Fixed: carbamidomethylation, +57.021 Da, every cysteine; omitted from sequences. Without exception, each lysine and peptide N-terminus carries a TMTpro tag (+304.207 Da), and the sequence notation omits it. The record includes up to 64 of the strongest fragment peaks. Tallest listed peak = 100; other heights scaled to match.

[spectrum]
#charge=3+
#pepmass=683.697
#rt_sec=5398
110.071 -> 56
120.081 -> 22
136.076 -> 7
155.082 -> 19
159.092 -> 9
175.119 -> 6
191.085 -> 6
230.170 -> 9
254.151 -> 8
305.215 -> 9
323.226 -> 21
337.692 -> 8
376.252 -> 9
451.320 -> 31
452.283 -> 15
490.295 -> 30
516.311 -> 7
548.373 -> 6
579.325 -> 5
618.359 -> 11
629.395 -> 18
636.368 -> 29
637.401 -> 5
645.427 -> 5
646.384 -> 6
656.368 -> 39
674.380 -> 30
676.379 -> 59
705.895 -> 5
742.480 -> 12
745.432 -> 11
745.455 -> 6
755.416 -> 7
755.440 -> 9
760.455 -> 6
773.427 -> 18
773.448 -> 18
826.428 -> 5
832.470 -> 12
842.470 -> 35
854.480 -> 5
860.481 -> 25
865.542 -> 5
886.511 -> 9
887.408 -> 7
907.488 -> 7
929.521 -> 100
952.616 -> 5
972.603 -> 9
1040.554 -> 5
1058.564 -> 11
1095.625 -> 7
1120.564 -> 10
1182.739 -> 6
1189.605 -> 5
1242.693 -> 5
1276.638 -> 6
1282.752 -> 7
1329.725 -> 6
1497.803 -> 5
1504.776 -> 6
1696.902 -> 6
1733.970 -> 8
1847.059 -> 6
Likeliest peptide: AGGPSVSMEPGVPFSIGR
Confidence: 99%
PTMs: only the fixed ones
Molecular formula: C84[13C]7H146N22[15N]2O27S
Theoretical neutral mass: 2048.0686 Da
Share of listed intensity explained: 54%
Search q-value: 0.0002
Neutral mass: 2048.069 Da
Matched peaks: 120.08 is F immonium; 155.08 is int. GP; 175.12 is y_1; 254.15 is int. PGV; 305.22 is tag ion; 376.25 is b_1; 490.30 is b_3; 579.33 is y_5; 646.38 is a_5; 656.37 is b_5-H2O; 674.38 is b_5; 676.38 is y_6; 745.46 is a_6; 755.44 is b_6-H2O; 773.45 is b_6; 832.47 is y_8; 842.47 is b_7-H2O; 860.48 is b_7; 929.52 is y_9; 1040.55 is y_10-H2O; 1058.56 is y_10; 1120.56 is b_9; 1189.61 is y_11; 1276.64 is y_12
Likely also present: LNQHGIQFSVISSSEV (3+, m/z 683.70): 854.48 is b_5; 1095.63 is b_7; 1242.69 is b_8; 1329.73 is b_9

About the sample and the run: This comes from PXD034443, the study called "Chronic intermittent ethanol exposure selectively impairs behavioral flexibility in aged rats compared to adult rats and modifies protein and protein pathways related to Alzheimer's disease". Species: Rattus norvegicus. Sample conditions: material: hippocampus; time: young adult (8 weeks old at start); tmt mix: ethanol gavage and water gavage rats; fraction: 5. enzyme=trypsin. Analysis was carried out on Q Exactive HF.